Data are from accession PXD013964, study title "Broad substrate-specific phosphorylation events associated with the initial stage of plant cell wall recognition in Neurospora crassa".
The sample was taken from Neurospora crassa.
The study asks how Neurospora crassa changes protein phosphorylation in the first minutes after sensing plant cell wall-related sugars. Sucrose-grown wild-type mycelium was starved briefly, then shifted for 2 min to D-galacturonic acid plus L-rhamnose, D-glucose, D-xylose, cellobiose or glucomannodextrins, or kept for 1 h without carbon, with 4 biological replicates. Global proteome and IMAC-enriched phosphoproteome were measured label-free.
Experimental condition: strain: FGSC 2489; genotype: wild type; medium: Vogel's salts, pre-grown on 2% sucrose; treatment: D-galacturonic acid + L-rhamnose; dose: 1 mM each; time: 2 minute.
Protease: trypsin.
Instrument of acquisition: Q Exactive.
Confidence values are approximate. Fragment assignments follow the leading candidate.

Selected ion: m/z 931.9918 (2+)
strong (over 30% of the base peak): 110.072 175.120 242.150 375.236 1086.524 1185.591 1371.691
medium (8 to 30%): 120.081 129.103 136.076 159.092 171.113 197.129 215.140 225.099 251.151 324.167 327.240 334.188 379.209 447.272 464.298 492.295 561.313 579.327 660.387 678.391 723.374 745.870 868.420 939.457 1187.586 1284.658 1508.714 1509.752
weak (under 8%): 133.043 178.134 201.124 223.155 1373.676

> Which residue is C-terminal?
Arginine, i.e. R.

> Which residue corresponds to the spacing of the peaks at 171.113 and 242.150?
Between the peaks lies a gap of 71.037, matching alanine (A), for which the residue mass is 71.037.

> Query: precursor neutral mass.
A neutral mass of 1861.969 Da follows from (m/z − 1.00728) × 2.

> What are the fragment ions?
y1 175.12; y3 375.24; y8 868.42; y9 939.46; y10 1086.52; y11 1185.59; y12 1284.66; y13 1371.69; b2 171.11; b3 242.15; b5 492.30; b6 579.33; b7 678.39; y14-H2O++ 745.87; b6-H2O 561.31; b7-H2O 660.39; a5 464.30; int SL 201.12; int IH-CO 223.16; int HS 225.10; int IH 251.15; int HSV 324.17; int GAIH 379.21; Imm-H 110.07; Imm-F 120.08

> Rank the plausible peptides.
IGAIHSVVFAGFSSDSLR
Confidence: 99%

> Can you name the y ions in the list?
y1, y3, y8, y9, y10, y11, y12 and y13.